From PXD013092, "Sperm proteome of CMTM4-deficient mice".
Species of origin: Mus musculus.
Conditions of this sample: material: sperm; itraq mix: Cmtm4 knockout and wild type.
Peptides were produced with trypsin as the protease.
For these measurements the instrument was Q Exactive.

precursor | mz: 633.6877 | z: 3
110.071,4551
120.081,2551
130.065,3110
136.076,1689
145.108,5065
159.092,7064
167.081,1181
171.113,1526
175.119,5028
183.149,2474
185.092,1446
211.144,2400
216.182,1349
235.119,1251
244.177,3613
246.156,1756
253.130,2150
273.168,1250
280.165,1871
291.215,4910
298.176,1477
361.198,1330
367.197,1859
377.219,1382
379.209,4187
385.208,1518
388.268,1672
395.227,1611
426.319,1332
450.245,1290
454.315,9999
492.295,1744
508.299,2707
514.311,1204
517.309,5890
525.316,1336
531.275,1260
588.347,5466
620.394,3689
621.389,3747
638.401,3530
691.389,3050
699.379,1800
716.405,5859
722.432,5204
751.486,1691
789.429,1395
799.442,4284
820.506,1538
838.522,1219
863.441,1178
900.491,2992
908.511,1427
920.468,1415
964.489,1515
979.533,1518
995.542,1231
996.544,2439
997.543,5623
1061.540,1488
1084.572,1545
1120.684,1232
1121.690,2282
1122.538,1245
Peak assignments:
175.119,y1+
246.156,y2+
517.309,y5+
588.347,y6+
716.405,y7+
863.441,y8+
964.489,y9+
1061.540,y10+
531.275,y10++
244.177,b1+
454.315,b3+
638.401,b5+
751.486,b6+
838.522,b7+
699.379,y7-NH3+
799.442,y8-CH4SO+
900.491,y9-CH4SO+
997.543,y10-CH4SO+
1084.572,y11-CH4SO+
620.394,b5-H2O+
820.506,b7-H2O+
216.182,a1+
426.319,a3+
280.165,int LPS-H2O
298.176,int LPS
385.208,int PSLS
395.227,int PLPS
145.108,cleaved tag
Sequences that fit: {"[+144.1021]-VPLPSLSPTM[+15.9949]QAGTIAR": "99%"}
Chemical formula: C80[13C]3H143N22[15N]O25S
Calculated monoisotopic mass: 1898.0417 Da
Share of listed intensity explained: 51%
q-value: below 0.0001
Protein match: Dihydrolipoyllysine-residue acetyltransferase component of pyruvate dehydrogenase complex, mitochondrial (Dlat, Q8BMF4)
Residues: 93-109
Protein's organism: Mus musculus
Stretches of unproven order: P2-L3, P4-S5, G13-I15